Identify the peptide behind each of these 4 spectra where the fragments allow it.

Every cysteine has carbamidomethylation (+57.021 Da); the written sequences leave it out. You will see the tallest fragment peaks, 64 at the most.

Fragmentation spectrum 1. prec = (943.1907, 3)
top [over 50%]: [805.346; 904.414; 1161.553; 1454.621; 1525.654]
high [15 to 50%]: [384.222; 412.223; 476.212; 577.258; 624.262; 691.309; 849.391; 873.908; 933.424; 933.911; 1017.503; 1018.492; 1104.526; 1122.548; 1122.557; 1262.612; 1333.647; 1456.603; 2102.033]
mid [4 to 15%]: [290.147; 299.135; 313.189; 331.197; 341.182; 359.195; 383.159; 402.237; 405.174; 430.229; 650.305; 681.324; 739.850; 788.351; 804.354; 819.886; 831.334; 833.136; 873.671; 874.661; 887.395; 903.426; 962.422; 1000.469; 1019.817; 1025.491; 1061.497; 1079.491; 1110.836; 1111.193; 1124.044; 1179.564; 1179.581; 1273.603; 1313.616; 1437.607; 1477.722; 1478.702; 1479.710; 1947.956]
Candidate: no peptide assigned

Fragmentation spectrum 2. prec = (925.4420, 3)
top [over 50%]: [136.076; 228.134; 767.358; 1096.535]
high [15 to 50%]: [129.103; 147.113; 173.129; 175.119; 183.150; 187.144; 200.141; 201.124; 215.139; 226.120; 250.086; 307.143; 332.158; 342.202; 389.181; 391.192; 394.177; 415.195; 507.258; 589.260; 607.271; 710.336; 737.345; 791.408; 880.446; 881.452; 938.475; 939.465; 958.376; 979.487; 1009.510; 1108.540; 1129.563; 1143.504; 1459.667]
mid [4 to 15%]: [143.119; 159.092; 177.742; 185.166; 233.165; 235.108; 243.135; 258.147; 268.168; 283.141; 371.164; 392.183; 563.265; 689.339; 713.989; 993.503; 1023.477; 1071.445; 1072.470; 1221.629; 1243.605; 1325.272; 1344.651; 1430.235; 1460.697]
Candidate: unknown

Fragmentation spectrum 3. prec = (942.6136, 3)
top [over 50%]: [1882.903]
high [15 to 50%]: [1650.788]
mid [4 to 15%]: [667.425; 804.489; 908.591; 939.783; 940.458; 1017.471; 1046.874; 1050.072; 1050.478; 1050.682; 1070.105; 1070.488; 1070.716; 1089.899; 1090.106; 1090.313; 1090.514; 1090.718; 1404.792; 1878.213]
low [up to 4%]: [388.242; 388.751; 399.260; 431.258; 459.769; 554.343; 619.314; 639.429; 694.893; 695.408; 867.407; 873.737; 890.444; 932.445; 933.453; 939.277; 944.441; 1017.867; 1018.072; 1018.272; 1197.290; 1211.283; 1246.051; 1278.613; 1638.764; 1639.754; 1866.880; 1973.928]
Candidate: not identified

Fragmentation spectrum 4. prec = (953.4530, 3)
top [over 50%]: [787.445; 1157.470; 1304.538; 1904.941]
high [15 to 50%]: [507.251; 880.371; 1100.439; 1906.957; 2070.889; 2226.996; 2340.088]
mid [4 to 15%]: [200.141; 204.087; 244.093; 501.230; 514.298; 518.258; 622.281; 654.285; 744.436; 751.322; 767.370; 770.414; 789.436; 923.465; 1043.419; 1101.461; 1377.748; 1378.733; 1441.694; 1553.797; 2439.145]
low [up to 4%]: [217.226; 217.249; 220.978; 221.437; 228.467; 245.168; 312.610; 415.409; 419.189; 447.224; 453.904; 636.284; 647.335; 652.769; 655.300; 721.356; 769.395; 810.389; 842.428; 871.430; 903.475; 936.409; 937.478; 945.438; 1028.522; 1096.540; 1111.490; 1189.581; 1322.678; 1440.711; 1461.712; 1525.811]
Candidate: not identified

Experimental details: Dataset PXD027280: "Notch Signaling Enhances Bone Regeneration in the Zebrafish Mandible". Sample organism: Danio rerio. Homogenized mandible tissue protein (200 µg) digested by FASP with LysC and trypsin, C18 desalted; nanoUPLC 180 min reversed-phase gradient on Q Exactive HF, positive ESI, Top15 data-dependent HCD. Proteolysis was carried out with trypsin. Mass spectrometer used: Q Exactive HF. Note that fragments of known charge are reported as if singly charged.